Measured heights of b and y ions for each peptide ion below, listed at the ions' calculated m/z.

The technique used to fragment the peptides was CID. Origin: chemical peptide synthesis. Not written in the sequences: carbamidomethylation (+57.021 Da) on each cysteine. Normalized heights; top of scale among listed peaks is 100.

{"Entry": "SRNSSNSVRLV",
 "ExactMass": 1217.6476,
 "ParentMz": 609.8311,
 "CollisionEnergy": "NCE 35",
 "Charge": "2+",
 "peaks": [[231.170, 4, "y2"], [244.140, 8, "b2"], [287.190, 1, "y5++"], [344.211, 1, "y6++"], [358.183, 9, "b3"], [367.165, 2, "b7++"], [387.271, 11, "y3"], [416.699, 1, "b8++"], [431.243, 1, "y8++"], [445.215, 4, "b4"], [486.340, 21, "y4"], [488.265, 1, "y9++"], [494.750, 100, "b9++"], [532.247, 4, "b5"], [566.315, 7, "y10++"], [573.372, 16, "y5"], [646.290, 10, "b6"], [687.415, 14, "y6"], [733.322, 17, "b7"], [774.447, 20, "y7"], [832.391, 22, "b8"], [861.479, 24, "y8"], [975.522, 44, "y9"], [988.492, 1, "b9"], [1101.576, 1, "b10"]]}

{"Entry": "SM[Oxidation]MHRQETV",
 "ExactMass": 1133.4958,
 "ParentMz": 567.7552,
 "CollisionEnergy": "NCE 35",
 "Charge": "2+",
 "peaks": [[219.134, 9, "y2"], [235.075, 14, "b2"], [252.091, 2, "b4++"], [330.141, 4, "b5++"], [348.177, 2, "y3"], [366.115, 4, "b3"], [385.201, 3, "y6++"], [394.171, 11, "b6++"], [450.721, 24, "y7++"], [458.692, 90, "b7++"], [476.235, 6, "y4"], [503.174, 19, "b4"], [509.216, 100, "b8++"], [524.239, 17, "y8++"], [632.336, 31, "y5"], [659.275, 12, "b5"], [769.395, 34, "y6"], [787.334, 8, "b6"], [900.436, 31, "y7"], [916.376, 7, "b7"]]}

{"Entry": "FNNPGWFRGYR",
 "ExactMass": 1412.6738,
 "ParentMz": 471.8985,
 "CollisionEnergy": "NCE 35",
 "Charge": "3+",
 "peaks": [[175.119, 1, "y1"], [262.119, 28, "b2"], [276.156, 1, "y4++"], [338.182, 1, "y2"], [349.690, 4, "y5++"], [376.162, 8, "b3"], [395.204, 9, "y3"], [442.730, 3, "y6++"], [471.241, 1, "y7++"], [473.214, 1, "b4"], [510.246, 3, "b8++"], [519.767, 51, "y8++"], [530.236, 1, "b5"], [551.305, 1, "y4"], [576.789, 100, "y9++"], [620.288, 1, "b10++"], [633.810, 26, "y10++"], [698.373, 1, "y5"], [716.315, 1, "b6"]]}

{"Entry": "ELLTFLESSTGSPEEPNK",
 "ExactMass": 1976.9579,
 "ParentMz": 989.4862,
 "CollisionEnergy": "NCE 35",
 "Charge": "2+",
 "peaks": [[356.218, 2, "b3"], [358.208, 28, "y3"], [457.266, 2, "b4"], [479.727, 1, "y9++"], [487.251, 10, "y4"], [523.243, 1, "y10++"], [604.334, 7, "b5"], [616.294, 1, "y5"], [631.281, 1, "y12++"], [687.823, 1, "y13++"], [713.346, 100, "y6"], [717.418, 10, "b6"], [761.357, 3, "y14++"], [800.378, 22, "y7"], [811.881, 6, "y15++"], [846.461, 18, "b7"], [857.400, 43, "y8"], [868.423, 7, "y16++"], [924.965, 1, "y17++"], [933.493, 13, "b8"], [958.448, 55, "y9"], [1020.525, 4, "b9"], [1045.480, 29, "y10"], [1121.573, 16, "b10"], [1132.512, 45, "y11"], [1178.594, 8, "b11"], [1261.554, 33, "y12"], [1265.626, 47, "b12"], [1362.679, 1, "b13"], [1374.638, 24, "y13"], [1491.721, 11, "b14"], [1521.707, 12, "y14"], [1620.764, 46, "b15"], [1622.754, 8, "y15"], [1717.817, 1, "b16"], [1735.839, 1, "y16"], [1831.860, 2, "b17"]]}

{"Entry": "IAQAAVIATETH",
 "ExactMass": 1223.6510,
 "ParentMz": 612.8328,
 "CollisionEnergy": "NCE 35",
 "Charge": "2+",
 "peaks": [[185.128, 2, "b2"], [257.124, 8, "y2"], [313.187, 16, "b3"], [384.224, 16, "b4"], [386.167, 21, "y3"], [421.224, 1, "y8++"], [455.261, 32, "b5"], [487.215, 81, "y4"], [520.772, 46, "y10++"], [554.330, 66, "b6"], [556.291, 8, "y11++"], [558.252, 81, "y5"], [667.414, 45, "b7"], [671.336, 100, "y6"], [738.451, 65, "b8"], [770.404, 73, "y7"], [839.499, 19, "b9"], [841.441, 44, "y8"], [912.479, 34, "y9"], [968.541, 3, "b10"], [1040.537, 8, "y10"], [1069.589, 4, "b11"], [1111.574, 3, "y11"]]}

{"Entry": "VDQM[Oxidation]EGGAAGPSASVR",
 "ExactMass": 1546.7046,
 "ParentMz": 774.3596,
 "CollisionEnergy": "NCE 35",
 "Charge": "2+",
 "peaks": [[274.187, 1, "y2"], [343.161, 2, "b3"], [361.219, 10, "y3"], [372.704, 1, "y8++"], [432.257, 6, "y4"], [490.197, 6, "b4"], [519.289, 1, "y5"], [529.765, 1, "y12++"], [603.283, 3, "y13++"], [616.341, 36, "y6"], [619.239, 8, "b5"], [667.312, 17, "y14++"], [673.363, 100, "y7"], [676.261, 5, "b6"], [724.825, 4, "y15++"], [733.282, 6, "b7"], [744.400, 51, "y8"], [804.319, 16, "b8"], [815.437, 14, "y9"], [872.458, 13, "y10"], [875.356, 43, "b9"], [929.480, 30, "y11"], [932.378, 18, "b10"], [1029.431, 1, "b11"], [1058.522, 17, "y12"], [1116.463, 3, "b12"], [1187.500, 13, "b13"], [1205.558, 8, "y13"], [1274.532, 3, "b14"], [1373.600, 8, "b15"]]}

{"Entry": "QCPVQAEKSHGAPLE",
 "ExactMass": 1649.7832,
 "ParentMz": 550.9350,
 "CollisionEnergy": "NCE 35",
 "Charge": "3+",
 "peaks": [[261.145, 7, "y2"], [289.096, 12, "b2"], [312.161, 2, "y6++"], [355.677, 1, "y7++"], [358.197, 53, "y3"], [386.149, 2, "b3"], [419.725, 4, "y8++"], [429.234, 7, "y4"], [471.229, 31, "b8++"], [484.246, 8, "y9++"], [485.218, 15, "b4"], [486.256, 21, "y5"], [514.745, 50, "b9++"], [519.764, 12, "y10++"], [583.275, 8, "b10++"], [583.794, 8, "y11++"], [613.276, 1, "b5"], [623.315, 1, "y6"], [633.328, 2, "y12++"], [647.304, 29, "b12++"], [681.854, 100, "y13++"], [684.313, 4, "b6"], [695.830, 3, "b13++"], [710.347, 8, "y7"], [752.372, 84, "b14++"], [761.870, 4, "y14++"], [813.356, 11, "b7"], [838.442, 3, "y8"], [941.451, 6, "b8"], [967.484, 1, "y9"], [1038.521, 1, "y10"]]}

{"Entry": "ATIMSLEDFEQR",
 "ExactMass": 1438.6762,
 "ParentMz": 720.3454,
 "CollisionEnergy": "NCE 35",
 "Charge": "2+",
 "peaks": [[286.176, 8, "b3"], [303.178, 14, "y2"], [417.217, 12, "b4"], [432.220, 33, "y3"], [504.249, 8, "b5"], [512.241, 1, "y8++"], [577.761, 15, "y9++"], [579.289, 32, "y4"], [617.333, 21, "b6"], [634.303, 45, "y10++"], [684.827, 6, "y11++"], [694.315, 88, "y5"], [746.375, 18, "b7"], [823.358, 98, "y6"], [861.402, 18, "b8"], [936.442, 44, "y7"], [1008.471, 18, "b9"], [1023.474, 100, "y8"], [1137.513, 15, "b10"], [1154.515, 42, "y9"], [1265.572, 14, "b11"], [1267.599, 4, "y10"]]}

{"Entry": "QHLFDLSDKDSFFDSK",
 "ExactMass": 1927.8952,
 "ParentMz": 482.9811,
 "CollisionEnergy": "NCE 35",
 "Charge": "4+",
 "peaks": [[147.113, 1, "y1"], [175.090, 1, "y3++"], [190.108, 1, "b3++"], [234.145, 12, "y2"], [248.624, 11, "y4++"], [263.642, 4, "b4++"], [266.125, 1, "b2"], [321.156, 11, "b5++"], [322.158, 3, "y5++"], [325.159, 1, "y8+++"], [349.172, 12, "y3"], [362.186, 1, "b9+++"], [377.698, 24, "b6++"], [379.209, 4, "b3"], [392.512, 6, "y10+++"], [400.528, 1, "b10+++"], [423.187, 2, "y7++"], [429.539, 3, "b11+++"], [430.207, 16, "y11+++"], [468.549, 4, "y12+++"], [478.561, 1, "b12+++"], [478.727, 1, "b8++"], [487.235, 1, "y8++"], [496.240, 34, "y4"], [517.572, 2, "y13+++"], [526.277, 3, "b4"], [527.584, 1, "b13+++"], [542.775, 1, "b9++"], [544.748, 17, "y9++"], [555.267, 1, "y14+++"], [588.264, 100, "y10++"], [594.937, 2, "b15+++"], [600.288, 1, "b10++"], [641.304, 16, "b5"], [643.804, 30, "b11++"], [644.806, 24, "y11++"], [702.320, 11, "y12++"], [717.338, 24, "b12++"], [730.341, 1, "y6"], [754.388, 5, "b6"], [775.854, 1, "y13++"], [790.873, 1, "b13++"], [832.396, 1, "y14++"], [841.420, 1, "b7"], [845.368, 1, "y7"], [848.386, 1, "b14++"], [891.902, 1, "b15++"], [956.447, 1, "b8"], [1088.490, 1, "y9"]]}

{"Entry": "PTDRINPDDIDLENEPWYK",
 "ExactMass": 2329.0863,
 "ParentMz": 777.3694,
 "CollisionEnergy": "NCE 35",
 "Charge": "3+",
 "peaks": [[292.164, 1, "b5++"], [297.158, 1, "y4++"], [310.176, 6, "y2"], [314.135, 1, "b3"], [397.711, 1, "b7++"], [418.701, 1, "y6++"], [455.225, 12, "b8++"], [470.236, 2, "b4"], [483.222, 1, "y7++"], [496.255, 4, "y3"], [512.738, 49, "b9++"], [539.764, 5, "y8++"], [569.280, 29, "b10++"], [583.320, 5, "b5"], [593.308, 75, "y4"], [597.277, 5, "y9++"], [626.794, 41, "b11++"], [653.819, 2, "y10++"], [683.336, 49, "b12++"], [697.363, 26, "b6"], [711.333, 2, "y11++"], [722.351, 16, "y5"], [747.857, 58, "b13++"], [768.846, 8, "y12++"], [794.416, 1, "b7"], [804.879, 18, "b14++"], [836.394, 43, "y6"], [869.400, 100, "b15++"], [909.442, 6, "b8"], [917.926, 4, "b16++"], [930.936, 1, "y15++"], [965.436, 39, "y7"], [1008.987, 1, "y16++"], [1010.966, 15, "b17++"], [1024.469, 16, "b9"], [1066.500, 2, "y17++"], [1078.520, 18, "y8"], [1117.024, 1, "y18++"], [1137.553, 11, "b10"], [1193.547, 32, "y9"], [1252.580, 10, "b11"], [1306.631, 4, "y10"], [1365.664, 2, "b12"], [1421.658, 2, "y11"], [1494.707, 1, "b13"], [1536.685, 1, "y12"], [1737.793, 1, "b15"]]}